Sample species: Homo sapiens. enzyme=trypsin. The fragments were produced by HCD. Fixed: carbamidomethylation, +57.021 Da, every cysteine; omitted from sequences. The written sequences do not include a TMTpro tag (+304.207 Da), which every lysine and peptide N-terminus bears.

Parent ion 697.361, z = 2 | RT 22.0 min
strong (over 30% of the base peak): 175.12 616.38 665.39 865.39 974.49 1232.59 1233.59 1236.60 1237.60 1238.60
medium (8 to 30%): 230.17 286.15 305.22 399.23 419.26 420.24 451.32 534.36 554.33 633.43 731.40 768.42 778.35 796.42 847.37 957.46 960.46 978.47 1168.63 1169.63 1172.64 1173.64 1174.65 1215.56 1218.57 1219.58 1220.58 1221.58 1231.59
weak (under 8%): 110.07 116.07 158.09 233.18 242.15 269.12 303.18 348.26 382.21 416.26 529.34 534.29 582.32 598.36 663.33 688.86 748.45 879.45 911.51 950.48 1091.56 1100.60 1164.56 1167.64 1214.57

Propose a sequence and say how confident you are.
DNEDSILQR (prob. 0.90)

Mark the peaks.
616.38 y5
974.49 y8
175.12 y1
865.39 b5
778.35 b4
731.40 y6
286.15 y2-NH3
978.47 b6
420.24 b1
305.22 intact tag
847.37 b5-H2O
399.23 y3-NH3
960.46 b6-H2O
957.46 y8-NH3
158.09 y1-NH3
303.18 y2
663.33 b3
1091.56 b7
416.26 y3
598.36 y5-H2O
950.48 a6
688.86 precursor-NH3++
529.34 y4
534.29 b2